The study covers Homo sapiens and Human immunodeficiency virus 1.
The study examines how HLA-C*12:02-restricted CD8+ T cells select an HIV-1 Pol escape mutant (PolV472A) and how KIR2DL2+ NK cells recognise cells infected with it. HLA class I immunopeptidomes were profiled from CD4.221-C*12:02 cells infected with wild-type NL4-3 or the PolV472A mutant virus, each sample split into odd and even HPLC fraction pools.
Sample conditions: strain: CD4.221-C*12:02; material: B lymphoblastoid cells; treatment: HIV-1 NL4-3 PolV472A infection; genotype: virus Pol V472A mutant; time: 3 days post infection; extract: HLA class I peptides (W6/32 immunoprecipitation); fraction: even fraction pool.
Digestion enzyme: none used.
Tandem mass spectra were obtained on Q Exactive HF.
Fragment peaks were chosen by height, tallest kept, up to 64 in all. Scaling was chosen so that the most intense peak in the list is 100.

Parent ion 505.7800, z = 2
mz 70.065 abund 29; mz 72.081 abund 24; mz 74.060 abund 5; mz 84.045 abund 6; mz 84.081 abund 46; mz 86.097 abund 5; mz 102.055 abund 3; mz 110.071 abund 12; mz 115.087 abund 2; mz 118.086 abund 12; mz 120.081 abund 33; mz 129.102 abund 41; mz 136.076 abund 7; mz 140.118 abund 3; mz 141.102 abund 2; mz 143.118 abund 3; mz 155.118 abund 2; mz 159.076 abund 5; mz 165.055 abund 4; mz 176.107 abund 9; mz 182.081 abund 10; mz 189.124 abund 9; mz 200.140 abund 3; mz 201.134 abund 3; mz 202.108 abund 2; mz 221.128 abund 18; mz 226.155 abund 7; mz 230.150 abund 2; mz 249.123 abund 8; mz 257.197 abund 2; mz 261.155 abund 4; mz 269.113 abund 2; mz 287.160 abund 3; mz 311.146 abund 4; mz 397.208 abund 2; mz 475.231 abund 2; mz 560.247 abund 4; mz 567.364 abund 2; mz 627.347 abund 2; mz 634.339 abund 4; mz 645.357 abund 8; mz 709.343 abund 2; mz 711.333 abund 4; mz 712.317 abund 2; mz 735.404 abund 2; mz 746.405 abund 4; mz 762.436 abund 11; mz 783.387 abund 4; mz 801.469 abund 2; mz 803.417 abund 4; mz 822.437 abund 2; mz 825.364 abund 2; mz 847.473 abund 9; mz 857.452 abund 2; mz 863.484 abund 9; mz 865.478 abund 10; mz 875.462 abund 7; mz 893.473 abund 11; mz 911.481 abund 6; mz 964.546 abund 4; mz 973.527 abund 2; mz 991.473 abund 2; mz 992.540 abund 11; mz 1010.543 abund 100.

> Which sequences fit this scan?
FTKKETSAV
P(correct): 0.99

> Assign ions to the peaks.
mz,ion
72.08,imm(V)
74.06,imm(T)
84.05,imm(E-H2O)
84.08,imm(K-NH3)
102.06,imm(E)
118.09,y(1)
120.08,imm(F)
189.12,y(2)
221.13,a(2)
249.12,b(2)
634.34,y(6)
735.40,b(6)
762.44,y(7)
822.44,b(7)
863.48,y(8)
865.48,a(8)
875.46,b(8)-H2O
893.47,b(8)